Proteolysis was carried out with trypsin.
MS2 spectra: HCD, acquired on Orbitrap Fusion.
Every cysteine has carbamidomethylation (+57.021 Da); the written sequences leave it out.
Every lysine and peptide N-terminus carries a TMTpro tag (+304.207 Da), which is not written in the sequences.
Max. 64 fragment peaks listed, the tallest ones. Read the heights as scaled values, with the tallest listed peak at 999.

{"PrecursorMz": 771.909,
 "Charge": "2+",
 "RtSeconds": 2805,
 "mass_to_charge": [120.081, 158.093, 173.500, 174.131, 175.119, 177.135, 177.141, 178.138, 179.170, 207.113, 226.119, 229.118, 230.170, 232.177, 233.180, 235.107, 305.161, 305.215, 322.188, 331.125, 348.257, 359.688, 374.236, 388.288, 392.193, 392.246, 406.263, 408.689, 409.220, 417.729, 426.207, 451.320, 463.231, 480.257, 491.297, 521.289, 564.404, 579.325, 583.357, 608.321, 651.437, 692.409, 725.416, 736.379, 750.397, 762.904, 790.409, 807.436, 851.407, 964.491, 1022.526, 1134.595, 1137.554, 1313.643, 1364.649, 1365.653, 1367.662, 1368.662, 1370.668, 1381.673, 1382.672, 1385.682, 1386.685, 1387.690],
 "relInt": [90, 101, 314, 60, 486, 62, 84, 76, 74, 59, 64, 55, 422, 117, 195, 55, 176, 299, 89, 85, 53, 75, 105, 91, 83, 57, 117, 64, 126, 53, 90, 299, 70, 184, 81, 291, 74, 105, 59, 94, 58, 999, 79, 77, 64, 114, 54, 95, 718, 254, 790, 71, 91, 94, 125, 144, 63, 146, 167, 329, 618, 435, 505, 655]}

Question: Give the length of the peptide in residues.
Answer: It contains 11 residues.

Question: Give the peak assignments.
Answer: 692.409: y_6+ | 1022.526: y_9+ | 851.407: b_5+ | 175.119: y_1+ | 305.215: tag ion | 521.289: b_2+ | 964.491: b_6+ | 480.257: y_4+ | 305.161: y_2-NH3+ | 409.220: y_3+ | 406.263: b_1+ | 762.904: parent-H2O++ | 579.325: y_5+ | 158.093: y_1-NH3+ | 807.436: y_7+ | 608.321: b_3+ | 1137.554: y_10+ | 120.081: immonium F | 322.188: y_2+ | 331.125: DSQ internal | 392.193: y_3-NH3+ | 736.379: b_4+ | 1134.595: b_8+ | 463.231: y_4-NH3+ | 207.113: SF-CO internal | 235.107: SF internal | 229.118: DL internal | 790.409: y_7-NH3+

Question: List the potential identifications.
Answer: TDSQDLVASFR [secure]

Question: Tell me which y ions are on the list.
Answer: y1, y2, y3, y4, y5, y6, y7, y9 and y10.

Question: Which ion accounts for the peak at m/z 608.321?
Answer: m/z 608.321: b_3+, the first 3 residues (TDS), charge 1+.